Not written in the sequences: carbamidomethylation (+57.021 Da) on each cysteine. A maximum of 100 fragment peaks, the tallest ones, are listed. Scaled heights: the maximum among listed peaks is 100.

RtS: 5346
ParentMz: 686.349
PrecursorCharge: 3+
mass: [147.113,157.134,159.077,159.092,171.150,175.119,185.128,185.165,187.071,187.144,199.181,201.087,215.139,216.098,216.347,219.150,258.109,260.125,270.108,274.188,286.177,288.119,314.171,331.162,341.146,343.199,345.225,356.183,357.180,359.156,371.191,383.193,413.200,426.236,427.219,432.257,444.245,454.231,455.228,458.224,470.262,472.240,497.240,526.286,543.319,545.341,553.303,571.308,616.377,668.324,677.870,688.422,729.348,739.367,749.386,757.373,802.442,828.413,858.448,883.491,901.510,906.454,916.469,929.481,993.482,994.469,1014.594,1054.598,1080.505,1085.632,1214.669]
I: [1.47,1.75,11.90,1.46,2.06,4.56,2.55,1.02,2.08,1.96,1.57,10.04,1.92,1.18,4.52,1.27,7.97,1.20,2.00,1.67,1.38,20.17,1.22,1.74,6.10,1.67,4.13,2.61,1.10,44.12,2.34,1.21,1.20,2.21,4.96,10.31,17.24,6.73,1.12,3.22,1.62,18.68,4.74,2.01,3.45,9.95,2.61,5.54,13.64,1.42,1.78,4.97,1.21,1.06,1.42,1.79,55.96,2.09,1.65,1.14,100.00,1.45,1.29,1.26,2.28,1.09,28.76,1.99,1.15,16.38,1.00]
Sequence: VVSQYSSLLSPM(ox)SVDAVMK (high, 85%)
PTMs: oxidation on M12; Monoisotopic mass: 2056.0221 Da; Cleavages seen: 5 of 18; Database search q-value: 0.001; Protein match: T-complex protein 1 subunit delta (CCT4, Q2T9X2); Neutral mass: 2056.025 Da; Order not shown by the fragments: V1-S3, Q4-L9, P11-M12, S13-M18
Annotated peaks:
y1	147.113
y7	749.386
y9	993.482
y9^2+	497.240
y10	1080.505
b3	286.177
y9-CH4SO	929.481
a2	171.150

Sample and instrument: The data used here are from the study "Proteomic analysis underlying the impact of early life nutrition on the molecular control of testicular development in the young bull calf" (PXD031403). organism=Bos taurus. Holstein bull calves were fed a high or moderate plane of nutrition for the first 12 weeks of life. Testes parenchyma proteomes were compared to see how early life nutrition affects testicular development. The sample: material: testes parenchyma. The proteins underwent trypsin digestion. Peptides were fragmented with HCD and the spectra were recorded on Q Exactive.